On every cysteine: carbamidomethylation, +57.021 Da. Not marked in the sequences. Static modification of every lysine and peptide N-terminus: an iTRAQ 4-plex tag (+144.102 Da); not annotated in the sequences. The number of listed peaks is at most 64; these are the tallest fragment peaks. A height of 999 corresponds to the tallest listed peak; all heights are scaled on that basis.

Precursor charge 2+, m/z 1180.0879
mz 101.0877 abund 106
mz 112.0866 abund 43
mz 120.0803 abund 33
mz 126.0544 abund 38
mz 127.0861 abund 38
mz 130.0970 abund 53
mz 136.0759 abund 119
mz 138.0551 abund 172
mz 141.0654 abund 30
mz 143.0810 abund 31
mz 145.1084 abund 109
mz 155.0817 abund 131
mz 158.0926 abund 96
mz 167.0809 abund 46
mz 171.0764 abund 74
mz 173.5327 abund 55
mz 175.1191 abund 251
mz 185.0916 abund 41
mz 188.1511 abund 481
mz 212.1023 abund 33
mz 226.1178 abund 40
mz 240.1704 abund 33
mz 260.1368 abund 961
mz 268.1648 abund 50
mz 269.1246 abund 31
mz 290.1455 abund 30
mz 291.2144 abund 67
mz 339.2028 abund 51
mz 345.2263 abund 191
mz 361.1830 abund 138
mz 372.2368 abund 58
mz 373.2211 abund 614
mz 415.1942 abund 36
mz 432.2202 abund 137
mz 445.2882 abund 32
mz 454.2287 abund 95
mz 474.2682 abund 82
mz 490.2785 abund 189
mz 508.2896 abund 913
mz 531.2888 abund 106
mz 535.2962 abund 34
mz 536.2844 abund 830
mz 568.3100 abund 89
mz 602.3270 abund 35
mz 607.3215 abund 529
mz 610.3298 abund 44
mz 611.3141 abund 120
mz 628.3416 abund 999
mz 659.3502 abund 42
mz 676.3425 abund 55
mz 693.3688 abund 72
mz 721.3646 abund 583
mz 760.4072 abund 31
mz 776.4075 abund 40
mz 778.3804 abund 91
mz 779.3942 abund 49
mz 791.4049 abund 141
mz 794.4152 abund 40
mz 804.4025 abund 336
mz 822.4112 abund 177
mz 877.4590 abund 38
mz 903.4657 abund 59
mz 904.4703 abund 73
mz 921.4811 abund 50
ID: DLYANTVLSGGTTMYPGIADR
Reliability: very high
Elemental formula: C100[13C]3H163N26[15N]O34S
Precursor error: -1.5 ppm
Backbone bonds with an ion: 14 of 20
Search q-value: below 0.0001
Residues the ladder does not order: L8-M14
Peak labels: y6 (628.3416) | b1 (260.1368) | a3 (508.2896) | b3 (536.2844) | b2 (373.2211) | b5 (721.3646) | b4 (607.3215) | b6-H2O (804.4025) | y1 (175.1191) | a2 (345.2263) | b6 (822.4112) | y7 (791.4049) | y3 (361.1830) | internal-PG (155.0817) | y6-NH3 (611.3141) | immonium Y (136.0759) | cleaved tag (145.1084) | y5 (531.2888) | y1-NH3 (158.0926) | internal-PGIAD (454.2287) | y4 (474.2682) | a5 (693.3688) | b7-H2O (903.4657) | internal-PGIA (339.2028) | b7 (921.4811) | internal-PGI (268.1648) | y6-H2O (610.3298) | immonium R-NH3 (112.0866) | a6 (794.4152) | internal-PG-CO (127.0861) | y2 (290.1455)

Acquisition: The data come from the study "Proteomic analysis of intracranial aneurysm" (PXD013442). Sample from Homo sapiens. Protease: trypsin. Instrument: LTQ Orbitrap; fragmentation: HCD.